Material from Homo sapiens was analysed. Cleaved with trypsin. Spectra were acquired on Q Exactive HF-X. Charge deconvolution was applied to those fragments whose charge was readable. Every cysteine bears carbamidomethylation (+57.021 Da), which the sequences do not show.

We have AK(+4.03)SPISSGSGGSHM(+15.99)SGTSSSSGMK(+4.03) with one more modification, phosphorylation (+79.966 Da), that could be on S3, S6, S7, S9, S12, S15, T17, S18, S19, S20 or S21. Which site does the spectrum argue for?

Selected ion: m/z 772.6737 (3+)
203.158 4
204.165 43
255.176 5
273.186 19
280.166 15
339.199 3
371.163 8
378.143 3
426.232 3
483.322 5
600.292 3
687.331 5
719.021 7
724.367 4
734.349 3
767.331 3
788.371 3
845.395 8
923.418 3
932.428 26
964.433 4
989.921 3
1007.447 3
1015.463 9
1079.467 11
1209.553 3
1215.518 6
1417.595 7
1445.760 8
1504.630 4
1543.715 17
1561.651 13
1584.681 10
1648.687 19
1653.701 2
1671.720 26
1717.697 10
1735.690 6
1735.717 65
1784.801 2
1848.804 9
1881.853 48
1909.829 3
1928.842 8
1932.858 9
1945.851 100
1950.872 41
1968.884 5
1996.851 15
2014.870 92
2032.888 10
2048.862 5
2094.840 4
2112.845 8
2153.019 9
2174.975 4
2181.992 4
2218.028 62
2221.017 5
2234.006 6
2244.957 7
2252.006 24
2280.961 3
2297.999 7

The site that agrees with y19 at 1735.717, y20 at 1848.804 and y21 at 1945.851 is S3 and not S6. Placement on S3 fits y18 at 1648.687, y19 at 1735.717 and y21 at 1945.851; placement on S7 does not. For y18 at 1648.687, y19 at 1735.717 and y21 at 1945.851, S3 gives a match and placement on S9 gives none. The position is S3, as in AK(+4.03)S(+79.97)PISSGSGGSHM(+15.99)SGTSSSSGMK(+4.03).

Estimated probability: 99%
What each peak is: {"1945.85": "y21", "2014.87": "y22-H3PO4", "1735.72": "y19", "1881.85": "y21-CH4SO", "204.17": "b2", "932.43": "y10", "1671.72": "y19-CH4SO", "1648.69": "y18", "273.19": "b3-H3PO4", "1561.65": "y17", "1079.47": "y11", "1717.70": "y19-H2O", "1584.68": "y18-CH4SO", "1015.46": "y11-CH4SO", "1848.80": "y20", "371.16": "b3", "845.40": "y9", "1928.84": "y21-NH3", "2112.85": "y22", "1417.60": "y15", "2244.96": "y23", "2048.86": "y22-CH4SO", "483.32": "b5-H3PO4", "687.33": "y7", "964.43": "y21-H2O++", "1504.63": "y16", "2094.84": "y22-H2O", "600.29": "y6", "426.23": "y4", "788.37": "y8", "378.14": "int. S(+79.97)PI", "339.20": "y3", "1784.80": "y20-CH4SO"}